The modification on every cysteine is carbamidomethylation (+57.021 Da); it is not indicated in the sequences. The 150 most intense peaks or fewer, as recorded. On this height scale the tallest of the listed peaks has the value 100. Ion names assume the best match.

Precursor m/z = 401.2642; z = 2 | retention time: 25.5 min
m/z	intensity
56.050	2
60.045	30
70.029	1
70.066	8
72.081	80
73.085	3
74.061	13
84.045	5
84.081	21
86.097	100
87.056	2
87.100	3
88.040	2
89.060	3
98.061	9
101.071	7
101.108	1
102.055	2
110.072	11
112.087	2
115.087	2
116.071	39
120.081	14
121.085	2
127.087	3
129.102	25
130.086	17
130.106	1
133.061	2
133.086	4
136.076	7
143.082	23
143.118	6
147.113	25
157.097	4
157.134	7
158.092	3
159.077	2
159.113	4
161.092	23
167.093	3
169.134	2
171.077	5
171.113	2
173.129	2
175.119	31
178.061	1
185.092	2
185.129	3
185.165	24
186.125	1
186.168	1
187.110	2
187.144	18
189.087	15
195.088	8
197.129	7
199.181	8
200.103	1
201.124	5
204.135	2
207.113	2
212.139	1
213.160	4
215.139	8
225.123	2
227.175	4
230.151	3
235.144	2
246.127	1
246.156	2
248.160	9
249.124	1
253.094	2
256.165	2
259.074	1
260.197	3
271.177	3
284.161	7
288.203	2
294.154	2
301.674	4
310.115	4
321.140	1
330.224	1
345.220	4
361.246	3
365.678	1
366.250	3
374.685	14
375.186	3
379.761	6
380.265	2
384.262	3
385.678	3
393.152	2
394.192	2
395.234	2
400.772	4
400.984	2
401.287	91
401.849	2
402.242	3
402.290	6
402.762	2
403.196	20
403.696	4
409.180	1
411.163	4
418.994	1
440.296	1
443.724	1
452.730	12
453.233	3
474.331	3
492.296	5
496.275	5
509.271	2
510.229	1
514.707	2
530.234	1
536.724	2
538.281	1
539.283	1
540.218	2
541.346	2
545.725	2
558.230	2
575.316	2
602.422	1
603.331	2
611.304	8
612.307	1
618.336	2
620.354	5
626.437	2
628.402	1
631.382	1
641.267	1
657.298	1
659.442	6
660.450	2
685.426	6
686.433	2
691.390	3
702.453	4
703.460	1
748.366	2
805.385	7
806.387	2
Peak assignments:
147.113 y1+ +K
260.197 y2+ +L
361.246 y3+ +T
474.331 y4+ +L
702.453 y6+ +GK(carb)
157.097 b2+ +VG
130.086 y1-NH3+
628.402 y5-NH3+
685.426 y6-NH3+
212.139 b4-H2O++
129.102 a2+
72.081 imm(V)
74.061 imm(T)
84.081 imm(K-NH3)
86.097 imm(L/I)
101.108 imm(K)
73.085 imm(V) 13C
87.100 imm(L/I) 13C
130.106 a2+ 13C
686.433 y6-NH3+ 13C
703.460 y6+ 13C
Proposed sequence: VGK(carb)LTLK 55%
Precursor neutral mass: 800.514 Da

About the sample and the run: Organism: Homo sapiens. RNA pull-down with streptavidin magnetic beads; eluted proteins were run on SDS-PAGE and Coomassie stained, then in-gel digested with trypsin and desalted on C18; analysed by nanoLC-MS/MS (60 min gradient, C18) on a Q Exactive HF-X with DDA in positive mode. Digestion was done with trypsin. Method used for fragmentation: HCD.